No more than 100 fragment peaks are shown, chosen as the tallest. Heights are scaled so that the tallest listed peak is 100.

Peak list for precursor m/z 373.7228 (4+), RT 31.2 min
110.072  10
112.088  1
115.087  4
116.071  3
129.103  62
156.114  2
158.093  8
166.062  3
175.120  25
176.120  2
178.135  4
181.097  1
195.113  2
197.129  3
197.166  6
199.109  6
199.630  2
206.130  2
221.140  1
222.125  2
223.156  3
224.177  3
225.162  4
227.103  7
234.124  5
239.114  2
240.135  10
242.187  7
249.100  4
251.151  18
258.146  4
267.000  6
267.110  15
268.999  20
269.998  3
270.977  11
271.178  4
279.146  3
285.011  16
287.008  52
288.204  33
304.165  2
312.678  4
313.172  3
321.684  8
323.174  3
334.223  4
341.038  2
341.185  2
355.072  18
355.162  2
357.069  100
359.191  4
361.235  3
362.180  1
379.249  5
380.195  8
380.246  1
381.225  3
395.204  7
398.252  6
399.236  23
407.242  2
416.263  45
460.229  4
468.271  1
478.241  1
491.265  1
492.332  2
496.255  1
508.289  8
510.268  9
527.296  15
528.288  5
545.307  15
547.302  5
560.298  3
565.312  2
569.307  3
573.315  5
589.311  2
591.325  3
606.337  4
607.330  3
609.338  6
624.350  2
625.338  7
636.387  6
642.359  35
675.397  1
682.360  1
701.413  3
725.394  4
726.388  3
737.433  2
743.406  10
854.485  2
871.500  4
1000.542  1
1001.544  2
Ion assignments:
- 175.120: y(1)
- 288.204: y(2)
- 416.263: y(3)
- 545.307: y(4)
- 642.359: y(5)
- 321.684: y(5)²⁺
- 743.406: y(6)
- 871.500: y(7)
- 1000.542: y(8)
- 569.307: y(9)²⁺
- 242.187: b(2)
- 492.332: b(4)
- 158.093: y(1)-NH3
- 271.178: y(2)-NH3
- 398.252: y(3)-H2O
- 399.236: y(3)-NH3
- 527.296: y(4)-H2O
- 624.350: y(5)-H2O
- 625.338: y(5)-NH3
- 312.678: y(5)-H2O²⁺
- 313.172: y(5)-NH3²⁺
- 725.394: y(6)-H2O
- 726.388: y(6)-NH3
- 560.298: y(9)-H2O²⁺
- 224.177: b(2)-H2O
- 225.162: b(2)-NH3
- 355.162: internal PEQ
- 379.249: internal KLH
- 380.195: internal LHE
- 395.204: internal HEK
- 496.255: internal HEKT
- 508.289: internal KLHE
- 110.072: imm(H)
- 112.088: imm(R-NH3)
Best hit: LKLHEKTPEQLR (prob. 98%)
Modifications: none | Intensity explained: 39% | Backbone bonds with an ion: 10 of 11 | Source protein: Medium-chain acyl-CoA ligase ACSF2, mitochondrial (ACSF2, Q96CM8) | Residues: 291-302

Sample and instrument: In terms of species, the sample is from Homo sapiens. Cleavage enzyme: trypsin. Fragmentation used: HCD.